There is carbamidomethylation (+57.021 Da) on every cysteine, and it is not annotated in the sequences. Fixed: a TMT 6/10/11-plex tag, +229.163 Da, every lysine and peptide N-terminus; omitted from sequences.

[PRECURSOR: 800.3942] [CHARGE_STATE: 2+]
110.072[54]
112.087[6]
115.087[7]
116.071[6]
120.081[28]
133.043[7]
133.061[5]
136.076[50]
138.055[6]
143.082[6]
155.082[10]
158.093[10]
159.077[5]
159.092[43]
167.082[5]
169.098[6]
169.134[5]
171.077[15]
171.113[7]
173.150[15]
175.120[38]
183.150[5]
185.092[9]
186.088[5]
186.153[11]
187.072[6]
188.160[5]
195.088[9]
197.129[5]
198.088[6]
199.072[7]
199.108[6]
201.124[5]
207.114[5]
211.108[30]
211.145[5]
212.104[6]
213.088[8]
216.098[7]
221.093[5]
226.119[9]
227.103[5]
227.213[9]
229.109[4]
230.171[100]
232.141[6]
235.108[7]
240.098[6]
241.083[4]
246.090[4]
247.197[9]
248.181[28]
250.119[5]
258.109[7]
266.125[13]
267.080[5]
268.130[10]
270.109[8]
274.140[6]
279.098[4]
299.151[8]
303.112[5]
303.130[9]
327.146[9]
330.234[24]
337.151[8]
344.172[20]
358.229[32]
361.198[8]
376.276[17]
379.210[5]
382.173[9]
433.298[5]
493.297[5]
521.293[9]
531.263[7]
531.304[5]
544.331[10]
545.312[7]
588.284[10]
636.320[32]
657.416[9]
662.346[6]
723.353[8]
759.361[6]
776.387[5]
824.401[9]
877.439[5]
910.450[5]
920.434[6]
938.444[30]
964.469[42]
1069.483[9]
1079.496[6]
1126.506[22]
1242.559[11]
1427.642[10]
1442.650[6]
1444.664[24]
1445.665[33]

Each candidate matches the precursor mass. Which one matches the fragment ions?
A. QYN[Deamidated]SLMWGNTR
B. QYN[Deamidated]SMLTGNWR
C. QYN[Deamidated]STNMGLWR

Choose C, QYN[Deamidated]STNMGLWR. Tally of matched b and y ions: 9 for A, 10 for B and 17 for C.

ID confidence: 0.99
Fragment assignments: y1 175.120 | y2 361.198 | y4 531.304 | y5 662.346 | y6 776.387 | y7 877.439 | y8 964.469 | y9 1079.496 | y10 1242.559 | b1 358.229 | b2 521.293 | b3 636.320 | b4 723.353 | b5 824.401 | b6 938.444 | b7 1069.483 | b8 1126.506 | y1-NH3 158.093 | y2-NH3 344.172 | y6-NH3 759.361 | b6-H2O 920.434 | a1 330.234 | a2 493.297 | a6 910.450 | NMG internal 303.112 | STN internal 303.130 | immonium R-NH3 112.087 | immonium Y 136.076 | immonium W 159.092 | cleaved tag 230.171